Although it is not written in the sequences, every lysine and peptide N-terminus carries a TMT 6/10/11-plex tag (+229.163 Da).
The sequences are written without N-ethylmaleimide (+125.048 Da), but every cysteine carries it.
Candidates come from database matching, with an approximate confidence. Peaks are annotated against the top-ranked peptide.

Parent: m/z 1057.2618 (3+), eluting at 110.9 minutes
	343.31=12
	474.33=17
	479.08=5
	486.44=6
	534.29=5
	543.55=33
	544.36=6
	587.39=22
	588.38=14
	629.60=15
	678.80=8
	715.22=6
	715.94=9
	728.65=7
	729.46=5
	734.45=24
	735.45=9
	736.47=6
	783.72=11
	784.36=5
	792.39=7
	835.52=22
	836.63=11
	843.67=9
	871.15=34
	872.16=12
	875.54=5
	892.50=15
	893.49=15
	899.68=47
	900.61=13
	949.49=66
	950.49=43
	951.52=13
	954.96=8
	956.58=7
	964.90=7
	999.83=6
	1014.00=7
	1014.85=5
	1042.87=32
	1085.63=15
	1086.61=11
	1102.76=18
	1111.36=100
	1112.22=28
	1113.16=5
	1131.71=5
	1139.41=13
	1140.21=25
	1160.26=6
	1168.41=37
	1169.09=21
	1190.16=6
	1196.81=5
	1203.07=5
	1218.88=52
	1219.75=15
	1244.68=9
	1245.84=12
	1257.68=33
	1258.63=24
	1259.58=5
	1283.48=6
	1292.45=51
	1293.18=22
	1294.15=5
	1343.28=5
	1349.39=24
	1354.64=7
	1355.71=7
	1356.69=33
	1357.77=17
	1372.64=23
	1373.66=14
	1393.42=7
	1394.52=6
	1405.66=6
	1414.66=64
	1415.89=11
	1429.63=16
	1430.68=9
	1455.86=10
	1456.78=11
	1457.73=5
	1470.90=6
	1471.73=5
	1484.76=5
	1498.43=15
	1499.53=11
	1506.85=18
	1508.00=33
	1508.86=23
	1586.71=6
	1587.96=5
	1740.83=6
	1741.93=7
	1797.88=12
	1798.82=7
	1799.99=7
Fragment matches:
y4	486.44
y5 +K	843.67
y6 +L	956.58
y6++	479.08
y7 +E	1085.63
y7++	543.55
y9 +GD	1257.68
y9++	629.60
y10 +V	1356.69
y10++	678.80
y11 +V	1455.86
y11++	728.65
y12 +M	1586.71
y14 +PG	1740.83
y14++	871.15
y15 +G	1797.88
y17++ +TQ	1014.00
y19++ +PP	1111.36
y20++ +G	1139.41
y21++ +G	1168.41
y22++ +T	1218.88
y23++ +F	1292.45
y25++ +ML	1414.66
b1 +I	343.31
b2 +M	474.33
b3 +L	587.39
b4 +F	734.45
b5 +T	835.52
b6 +G	892.50
b7 +G	949.49
b10 +PPT	1244.68
b11 +Q	1372.64
b12 +G	1429.63
b14++ +PG	792.39
b19++	1042.87
b23++	1393.42
b25++ +PI	1498.43
b11-H2O	1354.64
y15++ or y24+++	899.68
b4 iso1	735.45
b5 iso1	836.63
b7 iso1	950.49
y7 iso1	1086.61
y9 iso1	1258.63
y10 iso1	1357.77
b11 iso1	1373.66
b12 iso1	1430.68
y11 iso1	1456.78
y14 iso1	1741.93
y15 iso1	1798.82
Rank 1: IMLFTGGPPTQGPGMVVGDELKTPIR (0.99)
Modifications: only the fixed ones | Elemental formula: C137[13C]8H239N33[15N]2O39S2 | Calculated mass: 3168.7445 Da | Precursor mass error: +6.0 ppm | Backbone bonds with an ion: 21 of 25 | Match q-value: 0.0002 | Source protein: Protein transport protein Sec23B (Sec23b, Q9D662) | Taxon: Mus musculus | Observed mass: 3168.764 Da

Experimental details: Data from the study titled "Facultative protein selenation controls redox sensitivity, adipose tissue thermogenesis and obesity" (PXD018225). Taxon: Mus musculus. Digestion protease: trypsin. Run on LTQ Orbitrap Velos, fragmented with CID. Fragment m/z values are accurate only to about 0.5.